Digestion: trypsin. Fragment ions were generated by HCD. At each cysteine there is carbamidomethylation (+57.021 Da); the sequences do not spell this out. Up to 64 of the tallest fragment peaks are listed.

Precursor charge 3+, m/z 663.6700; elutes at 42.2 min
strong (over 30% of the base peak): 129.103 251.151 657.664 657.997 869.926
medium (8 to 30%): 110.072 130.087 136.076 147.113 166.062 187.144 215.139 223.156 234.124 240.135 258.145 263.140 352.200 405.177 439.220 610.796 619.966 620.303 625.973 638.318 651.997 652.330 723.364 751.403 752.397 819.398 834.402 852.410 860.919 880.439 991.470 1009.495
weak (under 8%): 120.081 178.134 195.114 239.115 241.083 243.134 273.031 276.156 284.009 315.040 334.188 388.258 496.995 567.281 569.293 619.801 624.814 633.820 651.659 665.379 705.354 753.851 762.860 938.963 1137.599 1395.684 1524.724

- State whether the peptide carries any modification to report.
  Modified: yes (deamidation on Q15).

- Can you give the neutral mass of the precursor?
  (m/z − 1.00728) × 3 = 1987.988 Da.

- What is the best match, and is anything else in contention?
  1. LHTLEEEKEELAQYQ(+0.98)K (0.90)

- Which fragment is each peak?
  imm H = 110.072, y1-H2O = 129.103, y1-NH3 = 130.087, imm Y = 136.076, y1 = 147.113, int(TL-CO) = 187.144, int(TL) = 215.139, a2 = 223.156, int(HT) = 239.115, int(LE) = 243.134, b2 = 251.151, y2-H2O = 258.145, y2 = 276.156, b3-H2O = 334.188, b3 = 352.200, y3 = 439.220, y4 = 567.281, y9^2+ = 569.293, b10-H2O^2+ = 610.796, b10^2+ = 619.801, y10-H2O^2+ = 624.814, y15^3+ = 625.973, y10^2+ = 633.820, y5 = 638.318, p-H2O^3+ = 657.664, p-NH3^3+ = 657.997, b6-H2O = 705.354, b6 = 723.364, y6 = 751.403, y12-H2O^2+ = 753.851, y12^2+ = 762.860, y13^2+ = 819.398, b7-H2O = 834.402, b7 = 852.410, y14-H2O^2+ = 860.919, y14^2+ = 869.926, y7 = 880.439, y8-H2O = 991.470, y8 = 1009.495, y9 = 1137.599, y11 = 1395.684, y12 = 1524.724